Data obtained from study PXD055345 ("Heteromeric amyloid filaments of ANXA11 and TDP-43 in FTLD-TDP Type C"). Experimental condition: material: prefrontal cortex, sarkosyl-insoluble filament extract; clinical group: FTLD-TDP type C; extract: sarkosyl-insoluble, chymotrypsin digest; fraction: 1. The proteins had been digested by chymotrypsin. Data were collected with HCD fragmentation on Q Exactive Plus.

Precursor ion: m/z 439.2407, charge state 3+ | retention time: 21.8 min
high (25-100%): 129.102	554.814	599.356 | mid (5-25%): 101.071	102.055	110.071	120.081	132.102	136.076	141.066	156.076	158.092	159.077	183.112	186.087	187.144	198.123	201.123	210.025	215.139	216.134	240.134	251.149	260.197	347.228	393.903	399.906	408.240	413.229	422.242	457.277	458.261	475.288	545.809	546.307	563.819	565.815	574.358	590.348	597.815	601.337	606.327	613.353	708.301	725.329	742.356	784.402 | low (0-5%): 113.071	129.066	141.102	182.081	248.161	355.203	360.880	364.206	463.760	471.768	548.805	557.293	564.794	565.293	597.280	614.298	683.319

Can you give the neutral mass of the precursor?
1314.700 Da, which is the difference m/z − 1.00728 multiplied by 3.

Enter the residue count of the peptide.
A total of 12 residues.

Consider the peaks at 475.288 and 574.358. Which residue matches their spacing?
They sit 99.070 apart, and that matches valine (V) (residue mass 99.068).

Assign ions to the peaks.
y1 +L: 132.102
y2 +K: 260.197
y3 +S: 347.228
y4 +Q: 475.288
y5 +V: 574.358
y10++: 565.815
y11++ +A: 601.337
b2 +NA: 186.087
b6: 614.298
b7 +Q: 742.356
y4-H2O: 457.277
y4-NH3: 458.261
b6-NH3: 597.280
b7-NH3: 725.329
a2: 158.092
imm Q: 101.071

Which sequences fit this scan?
1. NANRASQVQSKL	high

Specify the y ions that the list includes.
y1, y2, y3, y4, y5, y10 and y11.

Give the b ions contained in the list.
b2, b6 and b7.